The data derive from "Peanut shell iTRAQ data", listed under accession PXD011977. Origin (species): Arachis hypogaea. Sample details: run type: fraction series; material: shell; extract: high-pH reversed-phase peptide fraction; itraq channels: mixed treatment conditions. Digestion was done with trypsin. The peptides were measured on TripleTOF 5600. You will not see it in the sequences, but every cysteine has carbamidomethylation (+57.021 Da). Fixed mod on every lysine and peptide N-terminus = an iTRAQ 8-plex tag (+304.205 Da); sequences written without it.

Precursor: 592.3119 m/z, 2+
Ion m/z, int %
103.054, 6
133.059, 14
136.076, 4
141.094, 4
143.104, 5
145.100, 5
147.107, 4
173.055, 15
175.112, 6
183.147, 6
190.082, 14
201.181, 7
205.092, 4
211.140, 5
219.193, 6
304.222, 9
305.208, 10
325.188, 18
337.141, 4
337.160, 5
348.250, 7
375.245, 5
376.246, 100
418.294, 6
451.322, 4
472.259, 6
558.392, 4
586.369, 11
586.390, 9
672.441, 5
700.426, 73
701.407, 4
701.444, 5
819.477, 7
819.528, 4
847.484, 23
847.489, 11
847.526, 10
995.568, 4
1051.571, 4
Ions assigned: 133.059 = y1 +N; 190.082 = y2 +G; 337.141 = y3 +F; 376.246 = b1 +A; 586.390 = b3 +PL; 700.426 = b4 +N; 847.489 = b5 +F; 1051.571 = b7 +FG; 173.055 = y2-NH3; 348.250 = a1; 558.392 = a3; 183.147 = PL-CO internal; 205.092 = FG internal; 211.140 = PL internal; 325.188 = PLN internal; 305.208 = intact tag
Candidate: APLNFFGN [secure]
Modified residues: only the fixed ones
Formula: C49[13C]7H82N13[15N]O14
Theoretical neutral mass: 1182.6340 Da
Explained intensity: 66%
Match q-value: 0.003
Neutral mass: 1182.609 Da
Specificity: one end was not made by the enzyme